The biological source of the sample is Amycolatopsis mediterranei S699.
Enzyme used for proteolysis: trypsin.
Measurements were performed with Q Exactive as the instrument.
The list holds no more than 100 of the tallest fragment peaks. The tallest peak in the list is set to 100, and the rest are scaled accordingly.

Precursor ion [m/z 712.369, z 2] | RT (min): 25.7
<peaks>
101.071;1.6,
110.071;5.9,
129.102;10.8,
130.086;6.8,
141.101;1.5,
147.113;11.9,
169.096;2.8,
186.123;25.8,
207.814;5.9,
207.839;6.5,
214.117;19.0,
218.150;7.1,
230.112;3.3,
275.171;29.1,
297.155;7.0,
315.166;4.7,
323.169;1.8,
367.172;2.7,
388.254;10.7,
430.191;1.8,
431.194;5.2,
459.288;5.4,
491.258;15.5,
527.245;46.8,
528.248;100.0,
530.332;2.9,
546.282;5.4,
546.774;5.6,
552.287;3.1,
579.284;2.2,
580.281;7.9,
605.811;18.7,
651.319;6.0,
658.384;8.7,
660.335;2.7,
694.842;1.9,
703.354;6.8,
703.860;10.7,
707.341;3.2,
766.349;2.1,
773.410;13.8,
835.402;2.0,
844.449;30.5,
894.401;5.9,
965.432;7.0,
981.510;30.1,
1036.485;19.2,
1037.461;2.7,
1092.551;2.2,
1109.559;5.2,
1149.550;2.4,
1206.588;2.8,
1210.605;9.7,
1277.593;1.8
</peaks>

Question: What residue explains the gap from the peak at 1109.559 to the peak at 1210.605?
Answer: A residue mass of 101.048, that of threonine (T), matches the observed gap of 101.046.

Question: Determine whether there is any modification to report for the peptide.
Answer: The answer is no.

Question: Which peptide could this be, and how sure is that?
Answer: NVTQHADGAAAIGAK - 99%

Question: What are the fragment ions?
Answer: 147.113 (y1), 218.150 (y2), 275.171 (y3), 388.254 (y4), 459.288 (y5), 530.332 (y6), 658.384 (y8), 773.410 (y9), 844.449 (y10), 981.510 (y11), 491.258 (y11(2+)), 1109.559 (y12), 1210.605 (y13), 605.811 (y13(2+)), 214.117 (b2), 315.166 (b3), 580.281 (b5), 651.319 (b6), 766.349 (b7), 894.401 (b9), 965.432 (b10), 1036.485 (b11), 1149.550 (b12), 1206.588 (b13), 129.102 (y1-H2O), 130.086 (y1-NH3), 1092.551 (y12-NH3), 546.282 (y12-H2O(2+)), 546.774 (y12-NH3(2+)), 297.155 (b3-H2O), 186.123 (a2), 552.287 (a5), 703.354 (parent-H2O(2+)), 703.860 (parent-NH3(2+)), 230.112 (int. TQ), 367.172 (int. TQH), 101.071 (immonium Q), 110.071 (immonium H)

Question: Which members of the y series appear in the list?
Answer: y1, y2, y3, y4, y5, y6, y8, y9, y10, y11, y12 and y13.

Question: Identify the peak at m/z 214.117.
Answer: mz=214.117; ion=b2; description=the first 2 residues (NV), charge 1+

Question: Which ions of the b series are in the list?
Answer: b2, b3, b5, b6, b7, b9, b10, b11, b12 and b13.